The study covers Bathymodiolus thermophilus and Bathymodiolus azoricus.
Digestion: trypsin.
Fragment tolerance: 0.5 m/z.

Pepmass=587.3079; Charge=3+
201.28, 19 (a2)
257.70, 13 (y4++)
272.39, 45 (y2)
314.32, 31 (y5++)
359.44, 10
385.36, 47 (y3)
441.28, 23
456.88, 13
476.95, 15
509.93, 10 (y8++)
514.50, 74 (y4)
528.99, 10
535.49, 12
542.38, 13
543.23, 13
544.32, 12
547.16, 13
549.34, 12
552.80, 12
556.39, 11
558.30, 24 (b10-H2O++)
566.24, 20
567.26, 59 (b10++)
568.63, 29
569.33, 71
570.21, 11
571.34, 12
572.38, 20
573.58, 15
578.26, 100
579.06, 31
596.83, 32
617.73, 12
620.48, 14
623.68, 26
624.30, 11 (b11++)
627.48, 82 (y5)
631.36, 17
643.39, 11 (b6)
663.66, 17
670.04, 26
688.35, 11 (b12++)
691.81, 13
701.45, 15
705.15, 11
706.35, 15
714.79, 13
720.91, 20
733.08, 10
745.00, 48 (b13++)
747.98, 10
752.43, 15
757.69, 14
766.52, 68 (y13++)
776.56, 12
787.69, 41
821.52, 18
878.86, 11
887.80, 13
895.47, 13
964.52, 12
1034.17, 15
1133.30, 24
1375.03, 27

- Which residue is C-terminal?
  Arginine (R)

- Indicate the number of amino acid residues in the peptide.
  Peptide length = 15 residues.

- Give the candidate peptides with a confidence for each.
  DIGEDIVEYVLELPR
Estimated probability: 99%